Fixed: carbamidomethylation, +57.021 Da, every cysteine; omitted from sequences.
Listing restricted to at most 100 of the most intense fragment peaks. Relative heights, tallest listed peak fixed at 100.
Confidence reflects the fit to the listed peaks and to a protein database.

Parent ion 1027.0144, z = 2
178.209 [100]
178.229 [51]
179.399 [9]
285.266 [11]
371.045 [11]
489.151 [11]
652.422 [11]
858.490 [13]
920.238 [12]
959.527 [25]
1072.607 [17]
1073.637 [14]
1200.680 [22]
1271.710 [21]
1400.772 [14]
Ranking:
1. DSISSYEAQITALK[GG]QER, probability 90%
Modified residues: a diglycine remnant of ubiquitin on K14
Chemical formula: C86H141N25O33
Theoretical neutral mass: 2052.0124 Da
Share of listed intensity explained: 33%
Bond coverage: 6 of 16
Protein match: Rab GTPase-binding effector protein 2 (RABEP2, Q9H5N1)
Fragment matches: 959.527 (y7), 1200.680 (y9), 1271.710 (y10), 1072.607 (y8), 1400.772 (y11), 858.490 (y6)

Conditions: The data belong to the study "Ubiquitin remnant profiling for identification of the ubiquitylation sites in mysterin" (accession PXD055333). The specimen is from Homo sapiens. The sample: strain: HEK293T; material: cells; extract: K-ε-GG ubiquitin remnant peptide enrichment. Enzyme: trypsin. Tandem mass spectra were obtained on Orbitrap Fusion Lumos by means of HCD fragmentation.